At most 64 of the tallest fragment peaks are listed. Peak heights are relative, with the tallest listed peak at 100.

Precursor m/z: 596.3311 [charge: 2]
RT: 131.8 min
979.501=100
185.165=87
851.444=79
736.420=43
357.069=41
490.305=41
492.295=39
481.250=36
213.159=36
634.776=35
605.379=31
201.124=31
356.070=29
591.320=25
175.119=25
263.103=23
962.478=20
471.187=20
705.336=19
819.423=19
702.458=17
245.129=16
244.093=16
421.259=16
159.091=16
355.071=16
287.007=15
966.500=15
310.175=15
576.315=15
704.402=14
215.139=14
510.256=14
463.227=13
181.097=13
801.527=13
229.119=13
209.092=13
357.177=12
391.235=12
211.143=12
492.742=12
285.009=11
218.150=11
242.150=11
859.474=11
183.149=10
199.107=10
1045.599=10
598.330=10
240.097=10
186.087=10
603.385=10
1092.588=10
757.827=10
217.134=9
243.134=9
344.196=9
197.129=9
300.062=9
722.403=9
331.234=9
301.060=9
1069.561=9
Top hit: VLQDMLAFVR - 0.99
Mass error: -0.4 ppm | Bond coverage: 8 of 9 | Source protein: Nodulation competitiveness protein NfeD (nfeD, O67682) | Organism: Aquifex aeolicus | Order taken from the database: F8-V9
Labelled peaks:
| m/z | ion |
|---|---|
| 175.12 | y1 |
| 421.26 | y3 |
| 492.30 | y4 |
| 605.38 | y5 |
| 736.42 | y6 |
| 851.44 | y7 |
| 979.50 | y8 |
| 1092.59 | y9 |
| 213.16 | b2 |
| 962.48 | y8-NH3 |
| 481.25 | y8-H2O++ |
| 185.17 | a2 |
| 357.18 | internal LQD |
Another precursor seems to contribute: EPFDIMELAK/2 at m/z 596.80, with y2 218.15, y3 331.23, y5 591.32, y6 704.40, y7 819.42, y8 966.50

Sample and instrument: The sample was prepared from Aquifex aeolicus. Experimental condition: strain: VF5; material: cells; medium: SME mineral medium with thiosulfate under H2/CO2; time: late exponential phase; extract: total protein extract (5% SDS), S-Trap digestion. Enzyme: trypsin. The peptide ions were fragmented by HCD; the mass spectrometer was Q Exactive.